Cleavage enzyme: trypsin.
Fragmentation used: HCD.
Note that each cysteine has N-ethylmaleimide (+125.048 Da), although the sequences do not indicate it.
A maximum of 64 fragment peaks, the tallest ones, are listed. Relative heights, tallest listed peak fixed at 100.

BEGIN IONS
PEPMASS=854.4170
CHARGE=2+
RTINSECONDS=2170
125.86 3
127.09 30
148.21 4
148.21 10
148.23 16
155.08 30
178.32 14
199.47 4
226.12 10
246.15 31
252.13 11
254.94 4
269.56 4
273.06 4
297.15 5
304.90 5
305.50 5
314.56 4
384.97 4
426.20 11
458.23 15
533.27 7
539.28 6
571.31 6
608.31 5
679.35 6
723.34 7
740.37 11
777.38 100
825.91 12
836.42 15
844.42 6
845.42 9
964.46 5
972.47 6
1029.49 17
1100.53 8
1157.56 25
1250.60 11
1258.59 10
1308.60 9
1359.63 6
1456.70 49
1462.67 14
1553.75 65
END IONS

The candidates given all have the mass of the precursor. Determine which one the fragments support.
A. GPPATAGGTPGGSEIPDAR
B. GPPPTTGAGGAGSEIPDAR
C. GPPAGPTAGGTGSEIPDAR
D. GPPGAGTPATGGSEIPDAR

GPPPTTGAGGAGSEIPDAR, labeled B. In terms of matched b and y ions, the counts are 12 for A, 20 for B, 12 for C and 12 for D.

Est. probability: 99%
Ions assigned: 777.38 y(17)^2+; 1553.75 y(17); 1456.70 y(16); 246.15 y(2); 127.09 a(2); 155.08 b(2); 1157.56 y(13); 1029.49 y(11); 458.23 y(4); 1462.67 b(17); 825.91 y(18)^2+; 1250.60 b(15); 252.13 b(3); 1258.59 y(14); 845.42 prec-H2O^2+; 1100.53 y(12); 533.27 b(6)-H2O; 1359.63 y(15); 679.35 b(8); 844.42 y(8); 571.31 y(5); 972.47 y(10); 608.31 b(7)